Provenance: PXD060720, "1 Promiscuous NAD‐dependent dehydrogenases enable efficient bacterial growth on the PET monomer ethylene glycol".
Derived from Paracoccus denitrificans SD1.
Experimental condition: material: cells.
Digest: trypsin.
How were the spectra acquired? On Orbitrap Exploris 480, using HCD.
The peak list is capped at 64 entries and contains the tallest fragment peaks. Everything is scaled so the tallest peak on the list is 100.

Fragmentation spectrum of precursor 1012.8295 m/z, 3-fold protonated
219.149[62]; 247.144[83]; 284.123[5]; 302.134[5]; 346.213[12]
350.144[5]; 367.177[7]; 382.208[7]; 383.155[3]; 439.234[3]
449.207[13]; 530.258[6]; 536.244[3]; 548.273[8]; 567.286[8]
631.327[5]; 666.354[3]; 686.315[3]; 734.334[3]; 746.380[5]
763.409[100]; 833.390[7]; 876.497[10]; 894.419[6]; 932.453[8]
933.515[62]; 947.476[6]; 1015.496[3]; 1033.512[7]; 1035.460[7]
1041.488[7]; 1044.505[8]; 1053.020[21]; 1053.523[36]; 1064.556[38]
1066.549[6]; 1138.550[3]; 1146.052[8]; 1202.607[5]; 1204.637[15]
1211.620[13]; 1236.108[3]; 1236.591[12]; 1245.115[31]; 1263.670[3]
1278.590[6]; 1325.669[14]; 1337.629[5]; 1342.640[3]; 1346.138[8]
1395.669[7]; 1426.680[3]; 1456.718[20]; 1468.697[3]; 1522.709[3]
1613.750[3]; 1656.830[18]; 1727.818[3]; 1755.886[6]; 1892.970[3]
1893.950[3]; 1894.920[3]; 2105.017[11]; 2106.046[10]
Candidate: VFVSDPTWPN(deam)HVSIMNFMGLPVQTYR (75%)
Observed mass: 3035.467 Da
Interpreted peaks:
| m/z | ion |
|---|---|
| 763.41 | y(6) |
| 247.14 | b(2) |
| 933.52 | y(8) |
| 219.15 | a(2) |
| 1064.56 | y(9) |
| 1053.52 | y(18)(2+) 13C |
| 1245.12 | y(21)(2+) |
| 1053.02 | y(18)(2+) |
| 1456.72 | y(12) |
| 1656.83 | y(14) |
| 1325.67 | y(11) |
| 1211.62 | y(10) |
| 449.21 | FVSD internal |
| 346.21 | b(3) |
| 1236.59 | y(21)-NH3(2+) |
| 2105.02 | y(18) |
| 876.50 | y(7) |
| 932.45 | b(8) |
| 567.29 | y(4) |
| 1346.14 | y(23)(2+) |
| 548.27 | b(5) |
| 1044.51 | y(18)-NH3(2+) |
| 1146.05 | y(19)(2+) |
| 382.21 | y(6)(2+) |
| 1395.67 | y(24)(2+) |
| 1755.89 | y(15) |
| 530.26 | b(5)-H2O |
| 302.13 | VSD internal |
| 1337.63 | y(23)-NH3(2+) |
| 350.14 | PN(deam)H internal |
| 746.38 | b(7) |
| 284.12 | VSD-H2O internal |
| 1236.11 | y(21)-H2O(2+) |
| 666.35 | y(5) |
| 734.33 | b(13)(2+) |
| 1892.97 | y(16) |
| 536.24 | PN(deam)HVS internal |
| 439.23 | y(3) |